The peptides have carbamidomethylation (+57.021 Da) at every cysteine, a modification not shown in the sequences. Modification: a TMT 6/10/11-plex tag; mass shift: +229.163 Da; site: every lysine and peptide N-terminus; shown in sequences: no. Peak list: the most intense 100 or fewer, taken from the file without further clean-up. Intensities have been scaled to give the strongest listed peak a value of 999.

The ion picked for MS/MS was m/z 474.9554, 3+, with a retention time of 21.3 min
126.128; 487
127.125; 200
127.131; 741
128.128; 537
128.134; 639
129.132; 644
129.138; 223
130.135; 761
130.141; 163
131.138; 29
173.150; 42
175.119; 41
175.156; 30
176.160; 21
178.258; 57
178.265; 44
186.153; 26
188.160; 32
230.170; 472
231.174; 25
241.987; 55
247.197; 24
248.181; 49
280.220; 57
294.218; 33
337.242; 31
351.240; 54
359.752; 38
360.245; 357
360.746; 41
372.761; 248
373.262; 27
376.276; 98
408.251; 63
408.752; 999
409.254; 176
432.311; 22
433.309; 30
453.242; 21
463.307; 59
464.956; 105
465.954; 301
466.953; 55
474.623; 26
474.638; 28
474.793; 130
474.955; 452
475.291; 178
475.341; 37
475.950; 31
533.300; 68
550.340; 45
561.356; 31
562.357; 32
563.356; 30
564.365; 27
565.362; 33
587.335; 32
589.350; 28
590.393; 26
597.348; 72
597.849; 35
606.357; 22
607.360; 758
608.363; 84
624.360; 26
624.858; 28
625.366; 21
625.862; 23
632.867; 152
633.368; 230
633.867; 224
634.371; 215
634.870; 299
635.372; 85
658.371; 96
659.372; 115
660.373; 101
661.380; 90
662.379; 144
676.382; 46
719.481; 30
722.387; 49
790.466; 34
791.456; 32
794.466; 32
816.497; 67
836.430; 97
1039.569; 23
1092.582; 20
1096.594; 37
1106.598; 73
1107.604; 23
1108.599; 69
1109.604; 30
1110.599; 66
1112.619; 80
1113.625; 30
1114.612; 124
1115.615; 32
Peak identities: 376.276 y(1), 463.307 y(2), 550.340 y(3), 607.360 y(4), 722.387 y(5), 836.430 y(7), 294.218 b(1) 2+, 351.240 b(3) 2+, 816.497 b(4), 408.752 b(4) 2+, 589.350 y(4)-H2O, 474.955 parent 3+, 230.170 whole tag, 126.128 reporter, 127.125 reporter, 127.131 reporter, 128.128 reporter, 128.134 reporter, 129.132 reporter, 129.138 reporter, 130.135 reporter, 130.141 reporter, 131.138 reporter, 231.174 whole tag 13C, 409.254 b(4) 2+ 13C, 475.291 parent 3+ 13C, 608.363 y(4) 13C
Proposed peptides: {"KGGN[Deamidated]GSSK": 0.99}
Theoretical neutral mass: 1421.8447 Da
Share of listed intensity explained: 61%
Backbone bonds with an ion: 6 of 7
Taxon: Cricetulus griseus
Observed mass: 1421.844 Da
Order not shown by the fragments: none

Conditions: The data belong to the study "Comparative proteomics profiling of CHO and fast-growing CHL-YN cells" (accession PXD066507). The biological source of the sample is Cricetulus griseus. Sample conditions: tmt channels: CHO-K1-IgG cells, CHL-YN-IgG cells, lung tissue (triplicates); fraction: 12. Digested with trypsin. Mass spectrometer Orbitrap Fusion Lumos, fragmentation HCD.